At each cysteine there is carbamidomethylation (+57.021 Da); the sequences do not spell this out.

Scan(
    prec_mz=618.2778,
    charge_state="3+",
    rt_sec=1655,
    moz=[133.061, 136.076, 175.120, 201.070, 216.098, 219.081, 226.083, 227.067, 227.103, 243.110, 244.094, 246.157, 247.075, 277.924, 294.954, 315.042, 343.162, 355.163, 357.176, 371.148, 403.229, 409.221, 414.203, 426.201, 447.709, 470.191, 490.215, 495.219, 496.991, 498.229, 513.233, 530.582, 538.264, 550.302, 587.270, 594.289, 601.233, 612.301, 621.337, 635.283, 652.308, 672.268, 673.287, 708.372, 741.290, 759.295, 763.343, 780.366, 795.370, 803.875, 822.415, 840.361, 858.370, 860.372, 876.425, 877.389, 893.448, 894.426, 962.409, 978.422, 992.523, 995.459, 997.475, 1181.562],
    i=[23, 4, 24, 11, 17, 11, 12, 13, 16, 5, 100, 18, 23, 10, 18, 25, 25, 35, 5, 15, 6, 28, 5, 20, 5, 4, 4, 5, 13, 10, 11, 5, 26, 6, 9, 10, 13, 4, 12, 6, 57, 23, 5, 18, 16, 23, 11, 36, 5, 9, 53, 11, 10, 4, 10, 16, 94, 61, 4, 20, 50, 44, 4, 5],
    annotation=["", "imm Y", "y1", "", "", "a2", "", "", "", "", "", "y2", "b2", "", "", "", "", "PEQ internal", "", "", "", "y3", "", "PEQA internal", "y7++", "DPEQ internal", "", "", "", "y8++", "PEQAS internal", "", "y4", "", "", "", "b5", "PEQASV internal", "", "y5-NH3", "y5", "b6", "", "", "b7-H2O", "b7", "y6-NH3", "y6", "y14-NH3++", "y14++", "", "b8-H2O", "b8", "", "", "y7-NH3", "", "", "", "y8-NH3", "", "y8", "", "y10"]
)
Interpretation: MDPEQASVTNQNEYAR [very strong, 99%]
Modifications: none | Chemical formula: C75H117N23O30S | Mass error: +3.1 ppm | Explained intensity: 44% | Backbone bonds with an ion: 12 of 15 | Organism: Homo sapiens | Order taken from the database: M1-D2, P3-Q5

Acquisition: Sample origin: Homo sapiens. Fragmentation was done with HCD.